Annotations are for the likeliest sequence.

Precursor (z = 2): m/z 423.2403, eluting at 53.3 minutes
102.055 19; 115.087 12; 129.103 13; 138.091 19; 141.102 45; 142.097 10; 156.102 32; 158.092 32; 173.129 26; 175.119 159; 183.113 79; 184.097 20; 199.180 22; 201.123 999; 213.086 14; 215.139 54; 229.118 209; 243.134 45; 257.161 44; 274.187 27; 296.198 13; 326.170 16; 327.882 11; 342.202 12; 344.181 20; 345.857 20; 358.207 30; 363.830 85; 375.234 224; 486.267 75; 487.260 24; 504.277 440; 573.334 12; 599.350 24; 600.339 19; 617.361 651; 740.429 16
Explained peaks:
* 102.055 = immonium E
* 158.092 = y1-NH3+
* 175.119 = y1+
* 201.123 = a2+
* 215.139 = LE-CO internal
* 229.118 = b2+
* 243.134 = LE internal
* 257.161 = y2-NH3+
* 274.187 = y2+
* 326.170 = LET-H2O internal
* 342.202 = b3+
* 344.181 = LET internal
* 358.207 = y3-NH3+
* 375.234 = y3+
* 486.267 = y4-H2O+
* 504.277 = y4+
* 599.350 = y5-H2O+
* 600.339 = y5-NH3+
* 617.361 = y5+
Assignment: DLLETVR - 0.99
Molecular formula: C36H64N10O13; Calculated monoisotopic mass: 844.4654 Da; Intensity explained: 87%; Bonds covered: 5 of 6; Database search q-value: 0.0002; Protein: Utrophin (UTRN, P46939); Residues: 651-657; Organism: Homo sapiens; Observed mass: 844.466 Da

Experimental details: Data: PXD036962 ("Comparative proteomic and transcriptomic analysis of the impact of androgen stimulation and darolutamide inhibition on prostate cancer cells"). Sample source (organism): Homo sapiens. Conditions of this sample: strain: VCaP; material: prostate cancer cell line. The digesting enzyme was trypsin. Spectra were acquired by HCD fragmentation; the instrument was Q Exactive Plus.